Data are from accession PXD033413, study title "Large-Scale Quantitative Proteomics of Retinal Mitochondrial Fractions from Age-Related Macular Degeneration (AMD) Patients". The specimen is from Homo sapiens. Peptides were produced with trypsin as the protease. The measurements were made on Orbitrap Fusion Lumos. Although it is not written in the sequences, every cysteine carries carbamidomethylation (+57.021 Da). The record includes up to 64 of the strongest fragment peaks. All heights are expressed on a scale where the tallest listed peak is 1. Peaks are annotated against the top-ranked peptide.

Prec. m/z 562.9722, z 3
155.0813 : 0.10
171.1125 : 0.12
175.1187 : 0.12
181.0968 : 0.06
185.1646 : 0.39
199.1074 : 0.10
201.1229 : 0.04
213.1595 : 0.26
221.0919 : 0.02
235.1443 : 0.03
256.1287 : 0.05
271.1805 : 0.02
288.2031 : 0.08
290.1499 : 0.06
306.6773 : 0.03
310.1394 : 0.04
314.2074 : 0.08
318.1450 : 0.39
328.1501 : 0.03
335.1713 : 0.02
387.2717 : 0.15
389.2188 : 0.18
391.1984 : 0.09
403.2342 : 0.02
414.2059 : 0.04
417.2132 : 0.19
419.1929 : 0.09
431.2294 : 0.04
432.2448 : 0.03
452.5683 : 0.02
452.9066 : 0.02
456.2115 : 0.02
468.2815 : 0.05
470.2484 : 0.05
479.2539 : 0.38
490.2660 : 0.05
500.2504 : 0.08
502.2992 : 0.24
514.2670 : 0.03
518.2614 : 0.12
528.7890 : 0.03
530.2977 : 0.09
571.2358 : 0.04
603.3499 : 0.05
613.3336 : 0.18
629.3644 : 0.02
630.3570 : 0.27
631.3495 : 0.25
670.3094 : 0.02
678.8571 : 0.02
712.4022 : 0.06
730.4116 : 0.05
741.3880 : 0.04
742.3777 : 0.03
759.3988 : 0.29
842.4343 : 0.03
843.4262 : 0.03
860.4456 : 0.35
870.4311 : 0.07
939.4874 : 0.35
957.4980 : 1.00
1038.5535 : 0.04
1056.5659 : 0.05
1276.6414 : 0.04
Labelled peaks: y1 at 175.1187, y2 at 288.2031, y3 at 387.2717, y4 at 502.2992, y5 at 630.3570, y6 at 759.3988, y7 at 860.4456, y8 at 957.4980, y8(2+) at 479.2539, y9 at 1056.5659, y9(2+) at 528.7890, y11 at 1276.6414, b2 at 213.1595, b3 at 314.2074, b5 at 468.2815, b6 at 631.3495, b7 at 730.4116, y5-18(2+) at 306.6773, y6-18 at 741.3880, y6-17 at 742.3777, y7-18 at 842.4343, y7-17 at 843.4262, y8-18 at 939.4874, y8-18(2+) at 470.2484, y9-18 at 1038.5535, b6-18 at 613.3336, b7-18 at 712.4022, a2 at 185.1646, a6 at 603.3499, int PG at 155.0813, int TP-28 at 171.1125, int TP-18 at 181.0968, int TP at 199.1074, int VT at 201.1229, int GY at 221.0919, int TPG at 256.1287, int PTE-18 at 310.1394, int PGY at 318.1450, int PTE at 328.1501, int PGYV at 417.2132, int TPGY at 419.1929, int PTEQ at 456.2115, int PGYVP at 514.2670, int PTEQD at 571.2358
Plausible peptides:
1) LVTPGYVPTEQDVLR: 0.99
Mods: none; Calculated monoisotopic mass: 1685.8988 Da; Bond coverage: 13 of 14; From protein: Guanine nucleotide-binding protein G(t) subunit alpha-1 (GNAT1, P11488); Position in protein: 158-172; Protein's organism: Homo sapiens